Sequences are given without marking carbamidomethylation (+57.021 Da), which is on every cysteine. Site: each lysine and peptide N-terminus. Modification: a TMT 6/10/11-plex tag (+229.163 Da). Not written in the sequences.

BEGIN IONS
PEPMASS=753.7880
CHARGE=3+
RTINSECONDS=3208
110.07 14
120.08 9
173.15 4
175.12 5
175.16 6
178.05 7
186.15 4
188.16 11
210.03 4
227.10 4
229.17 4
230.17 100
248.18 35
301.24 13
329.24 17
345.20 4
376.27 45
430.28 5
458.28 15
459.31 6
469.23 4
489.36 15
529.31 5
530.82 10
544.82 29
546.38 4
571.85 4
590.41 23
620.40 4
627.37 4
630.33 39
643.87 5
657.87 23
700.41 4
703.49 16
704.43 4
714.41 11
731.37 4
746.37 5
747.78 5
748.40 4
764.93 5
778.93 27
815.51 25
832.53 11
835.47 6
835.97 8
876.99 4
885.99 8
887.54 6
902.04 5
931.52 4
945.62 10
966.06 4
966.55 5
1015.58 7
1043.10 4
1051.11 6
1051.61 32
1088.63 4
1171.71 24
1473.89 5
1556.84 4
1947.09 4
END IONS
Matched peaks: 376.27 (y1 +K), 489.36 (y2 +L), 590.41 (y3 +T), 703.49 (y4 +L), 832.53 (y5 +E), 945.62 (y6 +L), 1171.71 (y8 +PE), 815.51 (y10^2 +TK), 966.06 (y13^2 +EGD), 329.24 (b1 +V), 458.28 (b2 +E), 630.33 (b4 +GD), 731.37 (b5 +T), 1088.63 (b6 +K), 544.82 (b6^2), 657.87 (b8^2 +PE), 714.41 (b9^2 +L), 1556.84 (b10 +E), 778.93 (b10^2), 835.47 (b11^2 +L), 885.99 (b12^2 +T), 876.99 (b12-H2O^2), 301.24 (a1), 430.28 (a2), 747.78 (prec-H2O^3), 227.10 (int. PE), 459.31 (int. TK), 469.23 (int. PELE), 230.17 (tag ion), 835.97 (b11^2+i)
Potential peptides:
1. VEGDTKPELELTLK (99%)
Molecular formula: C93[13C]12H178N19[15N]3O31
Calculated monoisotopic mass: 2258.3342 Da
Matched intensity: 67%
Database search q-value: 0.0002
Observed mass: 2258.342 Da
Residues whose order the peaks leave open: G3-D4, P7-E8

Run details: Peptides were generated by digestion with trypsin.